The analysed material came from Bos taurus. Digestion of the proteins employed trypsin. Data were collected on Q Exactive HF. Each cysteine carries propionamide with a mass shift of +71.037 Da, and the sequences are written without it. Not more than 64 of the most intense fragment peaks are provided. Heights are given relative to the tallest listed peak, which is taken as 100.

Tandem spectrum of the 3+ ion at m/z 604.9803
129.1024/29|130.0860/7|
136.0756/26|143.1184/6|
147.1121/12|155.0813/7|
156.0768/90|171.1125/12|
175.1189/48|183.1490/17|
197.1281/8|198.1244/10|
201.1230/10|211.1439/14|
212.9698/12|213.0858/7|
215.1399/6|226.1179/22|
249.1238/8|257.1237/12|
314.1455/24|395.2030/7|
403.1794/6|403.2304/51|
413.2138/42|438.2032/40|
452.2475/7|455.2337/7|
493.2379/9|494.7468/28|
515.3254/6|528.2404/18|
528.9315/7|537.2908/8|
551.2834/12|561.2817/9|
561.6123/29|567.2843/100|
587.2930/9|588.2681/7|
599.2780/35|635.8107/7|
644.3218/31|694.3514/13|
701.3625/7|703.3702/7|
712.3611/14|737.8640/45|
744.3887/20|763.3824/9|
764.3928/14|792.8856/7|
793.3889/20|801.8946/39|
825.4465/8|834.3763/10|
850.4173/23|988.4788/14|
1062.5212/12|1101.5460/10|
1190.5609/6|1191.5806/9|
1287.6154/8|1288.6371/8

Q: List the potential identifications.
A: LPQSYRQDLLADVGTH (very high, 99%)

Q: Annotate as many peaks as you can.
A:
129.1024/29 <?>|130.0860/7 <?>|
136.0756/26 <imm Y>|143.1184/6 <?>|
147.1121/12 <?>|155.0813/7 <?>|
156.0768/90 <y1>|171.1125/12 <?>|
175.1189/48 <?>|183.1490/17 <a2>|
197.1281/8 <?>|198.1244/10 <internal-PQ-CO>|
201.1230/10 <?>|211.1439/14 <b2>|
212.9698/12 <?>|213.0858/7 <?>|
215.1399/6 <?>|226.1179/22 <internal-PQ>|
249.1238/8 <?>|257.1237/12 <y2>|
314.1455/24 <y3>|395.2030/7 <y4-H2O>|
403.1794/6 <?>|403.2304/51 <?>|
413.2138/42 <y4>|438.2032/40 <?>|
452.2475/7 <?>|455.2337/7 <?>|
493.2379/9 <?>|494.7468/28 <b8++>|
515.3254/6 <?>|528.2404/18 <y5>|
528.9315/7 <?>|537.2908/8 <?>|
551.2834/12 <b9++>|561.2817/9 <?>|
561.6123/29 <?>|567.2843/100 <y15+++>|
587.2930/9 <?>|588.2681/7 <?>|
599.2780/35 <y6>|635.8107/7 <?>|
644.3218/31 <?>|694.3514/13 <y12++>|
701.3625/7 <?>|703.3702/7 <?>|
712.3611/14 <y7>|737.8640/45 <y13++>|
744.3887/20 <?>|763.3824/9 <?>|
764.3928/14 <?>|792.8856/7 <y14-H2O++>|
793.3889/20 <y14-NH3++>|801.8946/39 <y14++>|
825.4465/8 <y8>|834.3763/10 <?>|
850.4173/23 <y15++>|988.4788/14 <b8>|
1062.5212/12 <?>|1101.5460/10 <?>|
1190.5609/6 <?>|1191.5806/9 <?>|
1287.6154/8 <?>|1288.6371/8 <?>